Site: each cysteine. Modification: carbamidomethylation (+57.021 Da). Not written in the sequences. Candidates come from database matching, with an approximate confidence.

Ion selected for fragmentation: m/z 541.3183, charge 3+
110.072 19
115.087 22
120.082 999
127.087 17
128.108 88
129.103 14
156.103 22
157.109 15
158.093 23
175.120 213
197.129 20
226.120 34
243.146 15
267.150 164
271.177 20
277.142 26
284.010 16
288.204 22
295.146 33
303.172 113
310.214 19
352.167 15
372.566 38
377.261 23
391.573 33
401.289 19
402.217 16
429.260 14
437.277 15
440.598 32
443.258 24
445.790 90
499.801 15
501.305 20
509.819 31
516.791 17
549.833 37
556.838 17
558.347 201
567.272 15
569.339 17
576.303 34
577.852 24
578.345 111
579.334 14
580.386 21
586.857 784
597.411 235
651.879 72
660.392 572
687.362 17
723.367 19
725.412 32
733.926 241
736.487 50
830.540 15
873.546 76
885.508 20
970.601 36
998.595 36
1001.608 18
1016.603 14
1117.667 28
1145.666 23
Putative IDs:
1. (ac)-LFFGPQHRPVILR	99%
PTMs: acetylation on the N-terminus | Elemental formula: C78H120N22O16 | Calculated monoisotopic mass: 1620.9253 Da | Intensity explained: 89% | Cleavages seen: 11 of 12 | Protein: Fermitin family homolog 3 (FERMT3, Q86UX7) | Position in protein: 91-103 | Protein's organism: Homo sapiens | Precursor neutral mass: 1620.933 Da | Residues the ladder does not order: P9-V10
Peak identities: 110.072: Imm-H; 120.082: Imm-F; 128.108: a1; 156.103: b1; 157.109: y1-H2O; 158.093: y1-NH3; 175.120: y1; 197.129: internal PV; 226.120: internal PQ; 267.150: internal FF-CO; 271.177: y2-NH3; 288.204: y2; 295.146: internal FF; 303.172: b2; 310.214: internal PVI; 352.167: internal FFG; 377.261: y6++; 391.573: y10+++; 401.289: y3; 437.277: y7-NH3++; 440.598: y11+++; 445.790: y7++; 501.305: y8-NH3++; 509.819: y8++; 549.833: y9-NH3++; 558.347: y9++; 578.345: y10-NH3++; 580.386: y5-NH3; 586.857: y10++; 597.411: y5; 651.879: y11-NH3++; 660.392: y11++; 725.412: y12-NH3++; 733.926: y12++; 736.487: y6-NH3; 873.546: y7-NH3; 1001.608: y8-NH3

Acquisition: In terms of species, the sample is from Homo sapiens. The protease here was trypsin. Fragmentation technique: HCD.